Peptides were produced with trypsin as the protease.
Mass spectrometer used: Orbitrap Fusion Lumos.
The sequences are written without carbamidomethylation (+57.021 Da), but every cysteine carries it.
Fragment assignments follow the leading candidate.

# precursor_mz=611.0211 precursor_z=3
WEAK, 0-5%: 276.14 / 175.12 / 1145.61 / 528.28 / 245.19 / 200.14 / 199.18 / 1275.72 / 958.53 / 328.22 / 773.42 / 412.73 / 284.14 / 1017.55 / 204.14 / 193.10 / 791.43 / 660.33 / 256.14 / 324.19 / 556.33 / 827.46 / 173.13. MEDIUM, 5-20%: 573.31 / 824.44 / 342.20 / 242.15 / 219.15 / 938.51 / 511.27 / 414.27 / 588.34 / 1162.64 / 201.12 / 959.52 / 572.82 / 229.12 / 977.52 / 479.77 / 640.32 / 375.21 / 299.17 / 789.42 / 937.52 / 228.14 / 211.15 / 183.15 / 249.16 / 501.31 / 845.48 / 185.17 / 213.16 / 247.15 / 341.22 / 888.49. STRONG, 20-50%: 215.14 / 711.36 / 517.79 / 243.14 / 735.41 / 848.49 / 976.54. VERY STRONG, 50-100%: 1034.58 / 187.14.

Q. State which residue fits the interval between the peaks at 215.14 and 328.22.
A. The interval measures 113.08 and matches leucine or isoleucine (L/I), residue mass 113.08.

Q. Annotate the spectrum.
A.
175.12 y1
511.27 y4
256.14 y4(2+)
640.32 y5
711.36 y6
824.44 y7
412.73 y7(2+)
937.52 y8
1034.58 y9
517.79 y9(2+)
1162.64 y10
1275.72 y11
215.14 b2
328.22 b3
1017.55 y9-NH3
1145.61 y10-NH3
572.82 y10-H2O(2+)
573.31 y10-NH3(2+)
187.14 a2
183.15 internal PL-CO
185.17 internal VL-CO
201.12 internal EV-CO
211.15 internal PL
213.16 internal VL
229.12 internal EV
242.15 internal LQ
243.14 internal IE
324.19 internal IEV-H2O
341.22 internal VLQ
342.20 internal IEV

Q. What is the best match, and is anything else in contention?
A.
- TLIEVLQPLIAEHQAR (confidence 99%)
Looks chimeric with: VFQLFSSPLGK, 2+, precursor 611.85. Ions: y2 204.14, b2 247.15, b3 375.21, y4 414.27, y5 501.31, y6 588.34, y7 735.41, y8 848.49